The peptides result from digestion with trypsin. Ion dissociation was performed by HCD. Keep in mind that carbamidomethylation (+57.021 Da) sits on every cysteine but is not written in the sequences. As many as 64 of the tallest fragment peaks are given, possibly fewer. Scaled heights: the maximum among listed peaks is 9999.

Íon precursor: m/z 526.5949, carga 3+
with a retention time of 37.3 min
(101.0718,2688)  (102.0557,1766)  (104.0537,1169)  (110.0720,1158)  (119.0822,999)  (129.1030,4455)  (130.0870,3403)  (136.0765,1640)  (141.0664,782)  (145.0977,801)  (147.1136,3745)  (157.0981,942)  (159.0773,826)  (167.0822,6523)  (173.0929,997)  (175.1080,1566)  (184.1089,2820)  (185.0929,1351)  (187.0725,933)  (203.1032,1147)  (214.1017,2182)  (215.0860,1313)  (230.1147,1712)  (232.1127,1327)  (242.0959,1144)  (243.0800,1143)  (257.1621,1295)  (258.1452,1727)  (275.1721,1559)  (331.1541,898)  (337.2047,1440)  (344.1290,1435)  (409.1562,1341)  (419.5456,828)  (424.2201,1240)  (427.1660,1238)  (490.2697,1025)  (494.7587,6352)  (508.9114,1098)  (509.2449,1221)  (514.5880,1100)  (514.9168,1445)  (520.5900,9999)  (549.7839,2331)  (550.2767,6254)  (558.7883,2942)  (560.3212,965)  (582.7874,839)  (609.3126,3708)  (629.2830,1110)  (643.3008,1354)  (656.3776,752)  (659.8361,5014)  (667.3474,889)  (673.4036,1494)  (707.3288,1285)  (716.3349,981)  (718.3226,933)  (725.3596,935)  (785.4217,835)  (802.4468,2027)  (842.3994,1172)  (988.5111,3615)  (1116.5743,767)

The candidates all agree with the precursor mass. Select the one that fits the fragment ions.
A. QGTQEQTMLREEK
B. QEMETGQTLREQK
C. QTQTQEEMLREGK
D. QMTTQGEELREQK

D, sequence QMTTQGEELREQK. Totals of matched b and y ions: 4 for A, 7 for B, 4 for C and 14 for D.

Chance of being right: 0.99
Fragment assignments:
m/z 101.0718: a1
m/z 102.0557: imm(E)
m/z 104.0537: imm(M)
m/z 129.1030: y1-18
m/z 130.0870: y1-17
m/z 147.1136: y1
m/z 159.0773: int(GE-28)
m/z 175.1080: int(TT-28)
m/z 185.0929: int(TT-18)
m/z 187.0725: int(GE)
m/z 203.1032: int(TT)
m/z 230.1147: int(TQ)
m/z 232.1127: a2
m/z 242.0959: b2-18
m/z 243.0800: b2-17
m/z 257.1621: y2-18
m/z 258.1452: y2-17
m/z 275.1721: y2
m/z 337.2047: y5^2
m/z 344.1290: b3-17
m/z 494.7587: y8^2
m/z 520.5900: precursor-18^3
m/z 549.7839: y9-18^2
m/z 550.2767: y9-17^2
m/z 558.7883: y9^2
m/z 560.3212: y4
m/z 609.3126: y10^2
m/z 643.3008: b11-18^2
m/z 656.3776: y5-17
m/z 659.8361: y11^2
m/z 673.4036: y5
m/z 707.3288: b12-18^2
m/z 716.3349: b12^2
m/z 725.3596: y12^2
m/z 785.4217: y6-17
m/z 802.4468: y6
m/z 988.5111: y8
m/z 1116.5743: y9